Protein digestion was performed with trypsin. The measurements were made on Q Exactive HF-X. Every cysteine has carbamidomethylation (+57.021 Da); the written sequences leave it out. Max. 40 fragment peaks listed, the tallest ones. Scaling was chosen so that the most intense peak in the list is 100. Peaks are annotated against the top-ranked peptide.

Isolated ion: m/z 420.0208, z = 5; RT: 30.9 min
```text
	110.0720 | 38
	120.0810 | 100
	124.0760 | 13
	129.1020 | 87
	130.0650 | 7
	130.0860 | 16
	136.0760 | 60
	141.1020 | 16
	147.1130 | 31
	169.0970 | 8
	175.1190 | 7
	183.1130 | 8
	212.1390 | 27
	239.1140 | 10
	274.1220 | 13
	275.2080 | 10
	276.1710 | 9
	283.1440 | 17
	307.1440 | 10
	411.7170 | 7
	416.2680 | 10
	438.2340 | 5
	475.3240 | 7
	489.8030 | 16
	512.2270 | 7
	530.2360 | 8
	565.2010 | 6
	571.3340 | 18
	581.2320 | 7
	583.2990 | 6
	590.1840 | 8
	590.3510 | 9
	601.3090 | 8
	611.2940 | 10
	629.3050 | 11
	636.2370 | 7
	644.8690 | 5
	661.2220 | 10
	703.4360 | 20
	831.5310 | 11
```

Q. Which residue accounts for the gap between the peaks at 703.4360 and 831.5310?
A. The observed gap, 128.0950, agrees with the residue mass of lysine (K), 128.0950.

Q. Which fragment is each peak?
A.
  110.0720 H immonium
  120.0810 F immonium
  129.1020 y1-H2O
  130.0860 y1-NH3
  136.0760 Y immonium
  147.1130 y1
  275.2080 y2
  276.1710 internal FK
  283.1440 b5²⁺
  416.2680 y7²⁺
  475.3240 y4
  489.8030 y8²⁺
  571.3340 y9²⁺
  590.3510 y5
  644.8690 y10²⁺
  703.4360 y6
  831.5310 y7

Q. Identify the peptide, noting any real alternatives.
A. LNAEHDGAFYFKIDTVKK (secure)

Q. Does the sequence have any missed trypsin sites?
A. The enzyme failed to cut after K12 and K17, giving a count of 2.

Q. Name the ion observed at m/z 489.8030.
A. Peak m/z 489.8030 -> y8²⁺: the last 8 residues (FKIDTVKK), charge 2+.

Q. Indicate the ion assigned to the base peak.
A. It is F immonium at m/z 120.0810: the immonium ion of phenylalanine.